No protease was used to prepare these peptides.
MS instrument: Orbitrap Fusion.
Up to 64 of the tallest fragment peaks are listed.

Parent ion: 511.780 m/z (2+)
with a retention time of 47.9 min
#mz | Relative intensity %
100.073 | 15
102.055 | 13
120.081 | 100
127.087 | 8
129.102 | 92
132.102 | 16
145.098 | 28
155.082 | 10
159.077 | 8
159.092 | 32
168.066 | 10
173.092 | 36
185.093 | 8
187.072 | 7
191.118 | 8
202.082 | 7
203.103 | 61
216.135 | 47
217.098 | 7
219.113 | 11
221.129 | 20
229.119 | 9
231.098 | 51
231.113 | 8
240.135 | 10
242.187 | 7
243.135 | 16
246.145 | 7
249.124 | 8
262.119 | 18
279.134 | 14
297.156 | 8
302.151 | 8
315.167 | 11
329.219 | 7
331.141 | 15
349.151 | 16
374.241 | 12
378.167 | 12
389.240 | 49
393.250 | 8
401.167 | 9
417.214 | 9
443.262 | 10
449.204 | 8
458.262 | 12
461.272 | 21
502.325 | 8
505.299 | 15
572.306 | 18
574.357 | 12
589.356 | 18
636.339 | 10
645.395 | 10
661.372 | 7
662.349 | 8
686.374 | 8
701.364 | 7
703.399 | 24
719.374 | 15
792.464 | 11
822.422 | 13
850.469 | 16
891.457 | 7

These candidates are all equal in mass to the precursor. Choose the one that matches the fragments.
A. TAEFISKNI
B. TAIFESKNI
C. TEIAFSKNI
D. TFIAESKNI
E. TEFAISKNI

E; TEFAISKNI.

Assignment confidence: 0.99
Fragment matches: 102.055 -> immonium E; 120.081 -> immonium F; 132.102 -> y1; 203.103 -> a2; 229.119 -> y2-NH3; 231.098 -> b2; 246.145 -> y2; 329.219 -> ISK internal; 374.241 -> y3; 378.167 -> b3; 443.262 -> y4-H2O; 449.204 -> b4; 461.272 -> y4; 574.357 -> y5; 645.395 -> y6; 792.464 -> y7; 891.457 -> b8
Apparently also in the isolation window: ATFNSIKEL (2+, m/z 511.78): 173.092 -> b2; 389.240 -> y3; 502.325 -> y4; 589.356 -> y5; 703.399 -> y6; 850.469 -> y7